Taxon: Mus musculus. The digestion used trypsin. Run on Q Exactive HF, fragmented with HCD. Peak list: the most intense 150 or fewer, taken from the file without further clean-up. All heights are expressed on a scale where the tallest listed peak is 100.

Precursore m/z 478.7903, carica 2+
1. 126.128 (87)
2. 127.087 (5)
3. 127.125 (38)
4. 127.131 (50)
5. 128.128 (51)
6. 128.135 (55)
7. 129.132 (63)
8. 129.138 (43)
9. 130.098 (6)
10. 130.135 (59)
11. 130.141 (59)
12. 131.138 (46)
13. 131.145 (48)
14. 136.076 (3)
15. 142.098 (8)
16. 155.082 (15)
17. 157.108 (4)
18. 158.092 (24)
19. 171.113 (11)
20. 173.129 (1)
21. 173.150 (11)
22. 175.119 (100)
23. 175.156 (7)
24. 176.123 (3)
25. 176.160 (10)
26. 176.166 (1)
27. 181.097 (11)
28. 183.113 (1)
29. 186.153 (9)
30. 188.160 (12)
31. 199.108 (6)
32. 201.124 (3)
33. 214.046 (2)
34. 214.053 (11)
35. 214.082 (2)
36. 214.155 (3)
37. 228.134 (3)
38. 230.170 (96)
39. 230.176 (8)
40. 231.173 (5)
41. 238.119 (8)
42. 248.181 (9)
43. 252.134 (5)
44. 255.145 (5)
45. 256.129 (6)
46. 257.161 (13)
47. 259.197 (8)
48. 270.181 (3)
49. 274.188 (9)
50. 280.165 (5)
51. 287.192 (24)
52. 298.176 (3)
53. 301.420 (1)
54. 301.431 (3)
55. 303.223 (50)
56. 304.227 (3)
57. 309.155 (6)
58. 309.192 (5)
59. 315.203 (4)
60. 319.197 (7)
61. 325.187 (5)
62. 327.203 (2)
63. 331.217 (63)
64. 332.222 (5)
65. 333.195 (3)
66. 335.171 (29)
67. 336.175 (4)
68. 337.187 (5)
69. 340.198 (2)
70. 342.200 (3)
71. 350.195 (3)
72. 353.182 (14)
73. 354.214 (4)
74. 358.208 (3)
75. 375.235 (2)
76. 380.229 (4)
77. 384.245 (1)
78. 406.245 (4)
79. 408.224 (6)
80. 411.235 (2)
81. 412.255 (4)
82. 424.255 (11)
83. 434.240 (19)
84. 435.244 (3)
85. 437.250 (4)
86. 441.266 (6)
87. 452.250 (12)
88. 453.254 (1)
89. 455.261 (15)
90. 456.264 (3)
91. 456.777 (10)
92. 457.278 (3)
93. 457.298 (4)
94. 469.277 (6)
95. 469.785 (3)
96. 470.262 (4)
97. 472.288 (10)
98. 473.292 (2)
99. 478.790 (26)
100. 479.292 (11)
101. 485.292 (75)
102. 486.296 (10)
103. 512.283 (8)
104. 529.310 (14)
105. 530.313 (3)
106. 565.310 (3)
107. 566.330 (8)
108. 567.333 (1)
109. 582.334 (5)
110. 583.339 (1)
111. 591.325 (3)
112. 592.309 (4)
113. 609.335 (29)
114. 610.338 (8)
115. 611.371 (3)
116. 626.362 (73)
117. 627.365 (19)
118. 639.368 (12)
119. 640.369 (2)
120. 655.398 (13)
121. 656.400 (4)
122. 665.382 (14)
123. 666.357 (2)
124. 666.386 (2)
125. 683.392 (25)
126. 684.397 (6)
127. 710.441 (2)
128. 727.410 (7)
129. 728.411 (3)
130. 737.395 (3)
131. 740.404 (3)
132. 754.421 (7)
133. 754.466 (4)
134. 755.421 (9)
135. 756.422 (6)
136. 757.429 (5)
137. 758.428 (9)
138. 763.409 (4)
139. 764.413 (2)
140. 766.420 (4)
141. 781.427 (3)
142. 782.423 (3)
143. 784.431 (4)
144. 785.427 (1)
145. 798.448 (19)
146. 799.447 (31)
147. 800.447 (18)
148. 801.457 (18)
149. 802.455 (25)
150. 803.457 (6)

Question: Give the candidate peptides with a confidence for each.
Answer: [TMT6plex]-TPGPTVR
Chance of being right: 99%

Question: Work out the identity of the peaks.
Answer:
ion	m/z
y1	175.12
y2	274.19
y3	375.24
y4	472.29
y5	529.31
y6	626.36
b1	331.22
b3	485.29
b5	683.39
y1-H2O	157.11
y1-NH3	158.09
y2-NH3	257.16
y3-NH3	358.21
y4-NH3	455.26
y4-NH3++	228.13
y5-NH3	512.28
y6-NH3	609.34
b5-H2O	665.38
a1	303.22
a3	457.30
a5	655.40
p-H2O++	469.79
p++	478.79
PG-CO internal	127.09
PG internal	155.08
PT-CO internal	171.11
TV-CO internal	173.13
PT-H2O internal	181.10
TV-H2O internal	183.11
PT internal	199.11
TV internal	201.12
GPT-H2O internal	238.12
PGP internal	252.13
GPT internal	256.13
PTV-H2O internal	280.17
PTV internal	298.18
PGPT internal	353.18
PGPTV internal	452.25
tag ion	230.17
reporter ion	126.13
reporter ion	127.13
reporter ion	127.13
reporter ion	128.13
reporter ion	128.14
reporter ion	129.13
reporter ion	129.14
reporter ion	130.14
reporter ion	130.14
reporter ion	131.14
reporter ion	131.15
y1 13C	176.12
tag ion 13C	231.17
a1 13C	304.23
b1 13C	332.22
PGPTV internal 13C	453.25
y4-NH3 13C	456.26
y4 13C	473.29
p++ 13C	479.29
b3 13C	486.30
y5 13C	530.31
y6-NH3 13C	610.34
y6 13C	627.37
a5 13C	656.40
b5-H2O 13C	666.39
b5 13C	684.40

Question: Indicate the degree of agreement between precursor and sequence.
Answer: Since the calculated m/z is 478.7900, the error works out to +0.7 ppm.

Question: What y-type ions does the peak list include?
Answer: y1, y2, y3, y4, y5 and y6.